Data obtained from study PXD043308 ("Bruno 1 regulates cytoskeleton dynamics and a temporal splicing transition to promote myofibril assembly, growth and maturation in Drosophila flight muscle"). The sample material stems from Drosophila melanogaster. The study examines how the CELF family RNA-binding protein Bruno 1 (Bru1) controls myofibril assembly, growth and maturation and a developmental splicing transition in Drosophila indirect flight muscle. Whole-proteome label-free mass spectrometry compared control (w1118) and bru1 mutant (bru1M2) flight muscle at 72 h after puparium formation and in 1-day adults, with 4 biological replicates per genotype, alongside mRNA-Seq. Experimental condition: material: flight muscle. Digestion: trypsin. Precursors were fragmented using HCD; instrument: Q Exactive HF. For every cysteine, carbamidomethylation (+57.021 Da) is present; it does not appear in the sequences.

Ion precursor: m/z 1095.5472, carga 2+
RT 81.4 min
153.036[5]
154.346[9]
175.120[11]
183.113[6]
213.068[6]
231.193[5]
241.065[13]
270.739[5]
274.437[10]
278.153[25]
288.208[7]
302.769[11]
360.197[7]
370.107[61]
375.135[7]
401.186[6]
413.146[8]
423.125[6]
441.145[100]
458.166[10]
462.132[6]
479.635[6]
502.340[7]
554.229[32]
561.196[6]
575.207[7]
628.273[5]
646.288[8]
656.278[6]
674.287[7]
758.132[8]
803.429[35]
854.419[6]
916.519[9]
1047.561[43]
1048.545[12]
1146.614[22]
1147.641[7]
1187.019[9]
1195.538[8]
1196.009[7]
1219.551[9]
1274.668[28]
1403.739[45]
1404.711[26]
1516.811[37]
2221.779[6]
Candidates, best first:
* LGECDVIEQVMIGEDTLLR: high, 99%
Theoretical neutral mass: 2189.0708 Da; Mass error: +4.1 ppm; Explained intensity: 39%; Backbone bonds with an ion: 11 of 18; Residues the ladder does not order: L1-D5, G13-D15, T16-L17
Explained peaks:
1403.74 y12
1047.56 y9
1516.81 y13
803.43 y7
1274.67 y11
1146.61 y10
175.12 y1
916.52 y8
646.29 a6
674.29 b6
375.14 internal CDV
502.34 y4
288.21 y2
575.21 b5
656.28 b6-H2O
462.13 internal GECD